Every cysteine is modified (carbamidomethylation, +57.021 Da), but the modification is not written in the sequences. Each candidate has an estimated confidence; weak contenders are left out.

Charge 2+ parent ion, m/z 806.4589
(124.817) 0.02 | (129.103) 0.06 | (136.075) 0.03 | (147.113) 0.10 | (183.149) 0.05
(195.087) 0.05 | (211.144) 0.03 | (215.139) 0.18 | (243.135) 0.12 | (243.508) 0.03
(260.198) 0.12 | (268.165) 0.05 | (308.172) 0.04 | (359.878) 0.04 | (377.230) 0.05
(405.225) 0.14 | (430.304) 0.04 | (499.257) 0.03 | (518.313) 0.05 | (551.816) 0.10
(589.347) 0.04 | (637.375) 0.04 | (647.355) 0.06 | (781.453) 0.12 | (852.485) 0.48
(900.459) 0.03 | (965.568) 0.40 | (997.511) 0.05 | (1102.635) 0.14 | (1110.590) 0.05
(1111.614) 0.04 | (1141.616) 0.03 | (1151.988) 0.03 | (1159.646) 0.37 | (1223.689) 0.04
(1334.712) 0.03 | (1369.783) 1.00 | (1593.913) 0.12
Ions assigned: 147.113 is y1 +K, 260.198 is y2 +L, 430.304 is y4 +GL, 781.453 is y7 +TSY, 852.485 is y8 +A, 965.568 is y9 +I, 1102.635 is y10 +H, 551.816 is y10++, 1159.646 is y11 +G, 1369.783 is y13 +PL, 243.135 is b2 +EL, 647.355 is b6, 129.103 is y1-H2O, 1334.712 is b13-H2O, 215.139 is a2, 183.149 is internal LP-CO, 195.087 is internal GH, 211.144 is internal LP, 268.165 is internal PLG, 308.172 is internal LGH, 405.225 is internal PLGH, 518.313 is internal PLGHI, 589.347 is internal PLGHIA, 136.075 is immonium Y
Best candidate: ELPLGHIATSYGLLK (near certain)
Modified residues: none
Elemental formula: C75H122N18O21
Theoretical neutral mass: 1610.9032 Da
Explained intensity: 86%
Bonds covered: 9 of 14
Neutral mass: 1610.903 Da

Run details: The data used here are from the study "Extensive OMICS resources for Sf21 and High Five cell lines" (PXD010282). Species in the dataset: Spodoptera frugiperda and Trichoplusia ni. Sample details: strain: High Five; material: cells; extract: tryptic peptides, high pH reversed-phase prefractionated; method: MaxQuant Andromeda peak list, HCD FTMS. Digestion protease: trypsin. The peak lists were processed by MaxQuant, which moves fragments of known charge to their 1+ m/z.